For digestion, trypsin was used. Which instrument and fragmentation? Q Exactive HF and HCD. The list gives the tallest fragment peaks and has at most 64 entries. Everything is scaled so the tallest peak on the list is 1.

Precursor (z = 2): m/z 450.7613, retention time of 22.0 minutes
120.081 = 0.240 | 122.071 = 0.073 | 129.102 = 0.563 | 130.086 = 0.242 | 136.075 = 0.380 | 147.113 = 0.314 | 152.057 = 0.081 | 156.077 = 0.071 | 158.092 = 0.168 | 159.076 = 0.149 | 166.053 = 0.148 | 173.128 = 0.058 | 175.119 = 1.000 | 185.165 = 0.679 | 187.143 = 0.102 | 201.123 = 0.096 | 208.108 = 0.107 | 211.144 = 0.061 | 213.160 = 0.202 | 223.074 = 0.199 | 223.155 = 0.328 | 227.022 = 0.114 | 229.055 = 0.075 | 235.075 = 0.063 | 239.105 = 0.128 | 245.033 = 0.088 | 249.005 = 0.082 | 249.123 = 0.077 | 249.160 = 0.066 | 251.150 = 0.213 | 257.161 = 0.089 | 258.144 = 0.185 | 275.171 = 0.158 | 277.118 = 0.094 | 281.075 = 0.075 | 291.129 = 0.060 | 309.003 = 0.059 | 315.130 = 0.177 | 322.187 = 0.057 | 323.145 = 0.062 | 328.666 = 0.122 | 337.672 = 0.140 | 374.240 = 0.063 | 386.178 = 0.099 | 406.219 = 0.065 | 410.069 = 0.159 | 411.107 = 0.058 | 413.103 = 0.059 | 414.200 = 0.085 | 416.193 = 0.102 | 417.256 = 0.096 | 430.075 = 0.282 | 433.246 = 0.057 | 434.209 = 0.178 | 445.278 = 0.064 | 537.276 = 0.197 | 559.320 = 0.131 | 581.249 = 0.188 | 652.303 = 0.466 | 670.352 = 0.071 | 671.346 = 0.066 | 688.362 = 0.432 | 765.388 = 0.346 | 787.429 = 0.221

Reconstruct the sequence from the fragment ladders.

The precursor m/z of 450.7613 at charge 2+ translates to a neutral mass of 899.508 Da.

y ladder, starting at 19.018 for water plus a proton, read from the C-terminus:
y1 147.113: +128.095 = K
y2 275.171: +128.058 = Q
y3 374.240: +99.069 = V
y4 445.278: +71.038 = A
y5 559.320: +114.042 = N
y6 688.362: +129.042 = E
y7 787.429: +99.067 = V
From the final y ion to the whole peptide (MH+): 113.09 = L/I

The match is the peptide IVENAVQK. Its calculated mass is 899.508 Da. The masses do not tell L from I, so that choice is not read from the ladders.

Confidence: 99%
Fragment annotation:
ion	m/z
y1-H2O	129.102
y1-NH3	130.086
y1	147.113
a2	185.165
b2	213.160
y2-H2O	257.161
y2-NH3	258.144
y2	275.171
internal ENA	315.130
y3	374.240
internal VENA	414.200
y4	445.278
y5	559.320
y6-H2O	670.352
y6	688.362
y7	787.429